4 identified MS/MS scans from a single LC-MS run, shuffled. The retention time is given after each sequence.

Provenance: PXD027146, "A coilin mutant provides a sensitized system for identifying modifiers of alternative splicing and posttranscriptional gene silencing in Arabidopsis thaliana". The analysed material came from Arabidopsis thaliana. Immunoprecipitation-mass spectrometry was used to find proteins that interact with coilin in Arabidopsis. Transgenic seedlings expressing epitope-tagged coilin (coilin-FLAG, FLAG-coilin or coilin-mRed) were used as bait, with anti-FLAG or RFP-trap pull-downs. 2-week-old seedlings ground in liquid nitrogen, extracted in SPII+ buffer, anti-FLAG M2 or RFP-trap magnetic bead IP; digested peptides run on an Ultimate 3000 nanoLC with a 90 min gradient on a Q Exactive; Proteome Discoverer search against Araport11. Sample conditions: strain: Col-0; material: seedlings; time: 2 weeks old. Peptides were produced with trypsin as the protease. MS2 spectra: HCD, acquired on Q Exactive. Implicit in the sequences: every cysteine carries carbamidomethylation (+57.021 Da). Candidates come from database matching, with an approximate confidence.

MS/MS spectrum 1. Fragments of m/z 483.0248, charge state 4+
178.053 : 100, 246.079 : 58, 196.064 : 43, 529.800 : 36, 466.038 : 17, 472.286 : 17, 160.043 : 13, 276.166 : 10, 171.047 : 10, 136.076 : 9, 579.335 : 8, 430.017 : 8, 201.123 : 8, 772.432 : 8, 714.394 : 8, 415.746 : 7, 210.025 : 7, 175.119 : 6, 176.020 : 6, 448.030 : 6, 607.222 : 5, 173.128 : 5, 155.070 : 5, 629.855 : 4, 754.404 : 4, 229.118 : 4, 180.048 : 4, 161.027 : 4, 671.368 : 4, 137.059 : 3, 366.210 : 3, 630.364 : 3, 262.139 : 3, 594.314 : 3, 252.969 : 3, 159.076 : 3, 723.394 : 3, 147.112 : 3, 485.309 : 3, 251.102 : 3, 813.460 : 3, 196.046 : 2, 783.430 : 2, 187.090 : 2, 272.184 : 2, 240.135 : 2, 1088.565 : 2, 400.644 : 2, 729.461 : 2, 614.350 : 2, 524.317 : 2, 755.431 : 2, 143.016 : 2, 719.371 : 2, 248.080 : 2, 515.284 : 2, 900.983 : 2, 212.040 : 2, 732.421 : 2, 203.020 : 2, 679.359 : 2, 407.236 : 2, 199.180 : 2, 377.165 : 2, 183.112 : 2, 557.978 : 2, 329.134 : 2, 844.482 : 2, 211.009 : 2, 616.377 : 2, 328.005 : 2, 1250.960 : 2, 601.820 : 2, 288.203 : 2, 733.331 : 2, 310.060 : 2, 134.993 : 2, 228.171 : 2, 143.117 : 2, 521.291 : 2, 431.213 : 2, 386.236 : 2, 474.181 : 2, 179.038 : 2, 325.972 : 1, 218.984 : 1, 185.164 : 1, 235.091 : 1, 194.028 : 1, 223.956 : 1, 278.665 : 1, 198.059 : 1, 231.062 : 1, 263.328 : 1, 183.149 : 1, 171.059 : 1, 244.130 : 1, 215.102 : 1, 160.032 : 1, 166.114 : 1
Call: GTVKVGETVDLVGLRETR - confident
Fragment assignments: b2 159.076; y1 175.119; b3-H2O 240.135; y2 276.166; y6(2+) 366.210; b4 386.236; y7-NH3(2+) 407.236; y7(2+) 415.746; y8(2+) 472.286; b5 485.309; y14(3+) 515.284; y9-NH3(2+) 521.291; b6-H2O 524.317; y9(2+) 529.800; y15(3+) 557.978; y10(2+) 579.335; y11(2+) 629.855; b7 671.368; y6-NH3 714.394; b8-H2O 754.404; b8 772.432; y7-NH3 813.460
RT (min): 40.8

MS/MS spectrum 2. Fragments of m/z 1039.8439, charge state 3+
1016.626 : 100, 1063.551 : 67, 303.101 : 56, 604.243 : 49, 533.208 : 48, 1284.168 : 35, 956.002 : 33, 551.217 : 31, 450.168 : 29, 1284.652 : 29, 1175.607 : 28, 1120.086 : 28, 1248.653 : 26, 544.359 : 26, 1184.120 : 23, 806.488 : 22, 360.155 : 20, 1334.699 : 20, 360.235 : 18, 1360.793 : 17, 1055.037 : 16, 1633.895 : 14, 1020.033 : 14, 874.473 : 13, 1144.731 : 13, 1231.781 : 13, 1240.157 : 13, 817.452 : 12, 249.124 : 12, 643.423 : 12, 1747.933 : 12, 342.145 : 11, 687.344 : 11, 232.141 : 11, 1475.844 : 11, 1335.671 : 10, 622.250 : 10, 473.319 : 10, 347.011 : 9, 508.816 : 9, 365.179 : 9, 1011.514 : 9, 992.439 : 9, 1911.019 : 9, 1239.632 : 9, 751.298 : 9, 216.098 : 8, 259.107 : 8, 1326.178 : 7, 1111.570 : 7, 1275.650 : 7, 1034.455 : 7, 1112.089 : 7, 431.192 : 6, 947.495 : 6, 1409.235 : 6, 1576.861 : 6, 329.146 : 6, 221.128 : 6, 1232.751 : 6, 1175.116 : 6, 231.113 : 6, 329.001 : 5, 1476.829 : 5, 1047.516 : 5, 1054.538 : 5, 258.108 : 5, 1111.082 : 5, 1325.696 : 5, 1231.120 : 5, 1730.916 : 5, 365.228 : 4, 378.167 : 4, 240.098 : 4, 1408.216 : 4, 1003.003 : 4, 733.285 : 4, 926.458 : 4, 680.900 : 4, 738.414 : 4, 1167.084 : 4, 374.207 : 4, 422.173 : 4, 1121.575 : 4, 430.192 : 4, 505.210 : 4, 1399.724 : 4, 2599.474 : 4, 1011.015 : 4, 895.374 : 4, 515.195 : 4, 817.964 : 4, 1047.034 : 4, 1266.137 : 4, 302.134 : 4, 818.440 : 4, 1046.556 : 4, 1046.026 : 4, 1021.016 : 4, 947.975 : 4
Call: [+42.0106]-MEFTAEQLSQYNGTDESKPIYVAIKGR - confident
Fragment assignments: SQ internal 216.098; FT-CO internal 221.128; FT-H2O internal 231.113; y2 232.141; EQ-H2O internal 240.098; FT internal 249.124; EQ internal 258.108; TAE internal 302.134; b2 303.101; AEQ internal 329.146; EFT-H2O internal 360.155; y3 360.235; PIY internal 374.207; EFT internal 378.167; a3 422.173; TAEQ internal 430.192; b3 450.168; y4 473.319; y9(2+) 508.816; b4-H2O 533.208; y5 544.359; b4 551.217; b5-H2O 604.243; b5 622.250; y6 643.423; y12(2+) 680.900; b6-H2O 733.285; y13(2+) 738.414; b6 751.298; y7 806.488; y15(2+) 817.452; y16(2+) 874.473; y17-NH3(2+) 947.495; y17(2+) 956.002; b8 992.439; y18-H2O(2+) 1011.015; y18-NH3(2+) 1011.514; y9 1016.626; y18(2+) 1020.033; y19-H2O(2+) 1054.538; y19-NH3(2+) 1055.037; y19(2+) 1063.551; y20-H2O(2+) 1111.082; y20-NH3(2+) 1111.570; y20(2+) 1120.086; y10 1144.731; y21-H2O(2+) 1175.116; y21-NH3(2+) 1175.607; y21(2+) 1184.120; y22-H2O(2+) 1239.632; y22(2+) 1248.653; y23-NH3(2+) 1275.650; y23(2+) 1284.168; y24-NH3(2+) 1326.178; y24(2+) 1334.699; y12 1360.793; y25(2+) 1408.216; y14 1576.861; y15 1633.895; y16-NH3 1730.916; y16 1747.933; y17 1911.019
RT (min): 64.8

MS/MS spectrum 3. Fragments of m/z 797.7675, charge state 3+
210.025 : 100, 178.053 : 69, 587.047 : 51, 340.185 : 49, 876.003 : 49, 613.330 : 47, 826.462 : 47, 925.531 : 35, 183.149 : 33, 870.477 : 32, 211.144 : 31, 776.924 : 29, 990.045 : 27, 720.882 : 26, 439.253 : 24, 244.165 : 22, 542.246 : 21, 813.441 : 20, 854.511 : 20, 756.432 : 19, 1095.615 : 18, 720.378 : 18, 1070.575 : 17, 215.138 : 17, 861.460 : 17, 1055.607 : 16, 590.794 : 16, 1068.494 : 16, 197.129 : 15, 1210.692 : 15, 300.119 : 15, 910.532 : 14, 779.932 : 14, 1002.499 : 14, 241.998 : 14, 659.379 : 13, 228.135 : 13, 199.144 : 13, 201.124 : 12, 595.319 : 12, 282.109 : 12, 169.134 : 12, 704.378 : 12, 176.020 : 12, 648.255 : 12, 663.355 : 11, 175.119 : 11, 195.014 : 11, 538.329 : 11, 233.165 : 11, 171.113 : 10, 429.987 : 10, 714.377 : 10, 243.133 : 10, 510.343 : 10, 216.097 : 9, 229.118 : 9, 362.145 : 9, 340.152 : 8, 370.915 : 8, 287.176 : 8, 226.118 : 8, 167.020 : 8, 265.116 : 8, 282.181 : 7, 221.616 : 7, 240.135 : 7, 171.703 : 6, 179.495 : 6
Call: DSPLEVVVLNDSGGVKNASHLLK - confident
Fragment assignments: b3-H2O 282.109; b3 300.119; PLE internal 340.185; PLEV internal 439.253; y4 510.343; b5 542.246; y13(2+) 663.355; y14(2+) 720.378; y14(2+) iso1 720.882; y15(2+) 776.924; y16(2+) 826.462; y17(2+) 876.003; y8 910.532; y18(2+) 925.531; y19(2+) 990.045; y12 1210.692
RT (min): 57.2

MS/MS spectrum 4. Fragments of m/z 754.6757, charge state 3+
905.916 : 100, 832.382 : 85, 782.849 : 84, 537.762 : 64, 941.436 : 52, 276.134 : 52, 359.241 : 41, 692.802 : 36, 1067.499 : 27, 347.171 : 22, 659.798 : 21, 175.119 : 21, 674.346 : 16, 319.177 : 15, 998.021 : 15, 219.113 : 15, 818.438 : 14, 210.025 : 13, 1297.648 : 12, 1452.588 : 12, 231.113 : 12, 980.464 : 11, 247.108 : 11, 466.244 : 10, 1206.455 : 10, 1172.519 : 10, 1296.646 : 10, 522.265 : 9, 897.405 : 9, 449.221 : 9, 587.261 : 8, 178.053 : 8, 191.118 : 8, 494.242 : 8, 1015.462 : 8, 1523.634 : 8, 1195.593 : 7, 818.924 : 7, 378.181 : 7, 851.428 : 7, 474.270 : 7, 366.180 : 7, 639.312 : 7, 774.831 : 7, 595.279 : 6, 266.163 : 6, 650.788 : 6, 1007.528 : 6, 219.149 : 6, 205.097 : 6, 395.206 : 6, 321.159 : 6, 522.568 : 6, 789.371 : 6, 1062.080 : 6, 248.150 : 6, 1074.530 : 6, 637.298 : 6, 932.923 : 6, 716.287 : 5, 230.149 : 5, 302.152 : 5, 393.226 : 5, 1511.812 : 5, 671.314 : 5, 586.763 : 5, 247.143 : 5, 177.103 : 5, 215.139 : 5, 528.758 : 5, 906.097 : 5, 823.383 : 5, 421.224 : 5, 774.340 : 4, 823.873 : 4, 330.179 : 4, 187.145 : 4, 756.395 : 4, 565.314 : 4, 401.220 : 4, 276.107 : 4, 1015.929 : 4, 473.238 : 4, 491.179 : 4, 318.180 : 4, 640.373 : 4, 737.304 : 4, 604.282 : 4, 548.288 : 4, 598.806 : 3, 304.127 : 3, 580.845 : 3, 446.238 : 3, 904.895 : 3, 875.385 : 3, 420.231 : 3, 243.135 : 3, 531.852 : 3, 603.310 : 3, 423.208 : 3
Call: QGFAFVYMEDERDAEDAIR - confident
Fragment assignments: y1 175.119; GFA internal 276.134; AFV internal 318.180; y3 359.241; FAF internal 366.180; y8(2+) 473.238; y4 474.270; y9-H2O(2+) 528.758; y9(2+) 537.762; y10-NH3(2+) 586.763; y10(2+) 595.279; y5 603.310; y11-H2O(2+) 650.788; y11(2+) 659.798; y6 674.346; y7 789.371; y18(2+) 1067.499; y9 1074.530; y10-NH3 1172.519
Likely also present: HKELLQTLTKSETLDEAFR [z=3] - b2 266.163; y3 393.226; b3 395.206; y4 522.265; y5 637.298; y7 851.428; y8 980.464; y10 1195.593; y11 1296.646
RT (min): 48.4